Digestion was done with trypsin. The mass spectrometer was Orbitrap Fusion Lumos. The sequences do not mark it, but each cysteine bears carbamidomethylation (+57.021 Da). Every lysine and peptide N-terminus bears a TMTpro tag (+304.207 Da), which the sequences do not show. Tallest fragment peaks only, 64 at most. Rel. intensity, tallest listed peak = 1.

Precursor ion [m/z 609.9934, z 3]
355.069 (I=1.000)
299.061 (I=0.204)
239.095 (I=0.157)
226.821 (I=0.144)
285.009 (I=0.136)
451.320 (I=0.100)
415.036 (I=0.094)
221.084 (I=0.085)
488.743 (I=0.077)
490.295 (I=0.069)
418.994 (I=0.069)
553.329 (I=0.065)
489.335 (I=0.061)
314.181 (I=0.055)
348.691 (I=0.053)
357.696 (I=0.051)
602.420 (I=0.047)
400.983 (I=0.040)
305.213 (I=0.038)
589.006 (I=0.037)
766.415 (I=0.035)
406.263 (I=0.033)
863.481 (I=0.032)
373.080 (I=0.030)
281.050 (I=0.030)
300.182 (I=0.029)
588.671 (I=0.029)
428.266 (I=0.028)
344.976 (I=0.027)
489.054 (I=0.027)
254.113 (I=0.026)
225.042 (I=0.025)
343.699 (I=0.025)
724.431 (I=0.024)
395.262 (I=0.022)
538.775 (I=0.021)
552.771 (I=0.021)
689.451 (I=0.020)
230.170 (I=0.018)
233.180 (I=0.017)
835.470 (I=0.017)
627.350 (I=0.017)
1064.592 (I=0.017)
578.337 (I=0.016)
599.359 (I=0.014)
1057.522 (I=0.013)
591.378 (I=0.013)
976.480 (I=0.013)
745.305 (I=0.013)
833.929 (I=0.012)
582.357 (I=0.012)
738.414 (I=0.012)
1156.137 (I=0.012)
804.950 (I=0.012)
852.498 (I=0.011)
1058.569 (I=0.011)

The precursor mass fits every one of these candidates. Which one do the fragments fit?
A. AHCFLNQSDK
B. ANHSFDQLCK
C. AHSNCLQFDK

B
Tally of matched b and y ions: 1 for A, 10 for B and 2 for C.

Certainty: confident
Assigned peaks:
305.213	whole tag
314.181	b3^2+
348.691	b4-H2O^2+
357.696	b4^2+
451.320	y1
488.743	b6^2+
490.295	b2
552.771	b7^2+
599.359	a3
627.350	b3
724.431	y3
835.470	y4-NH3
852.498	y4
976.480	b6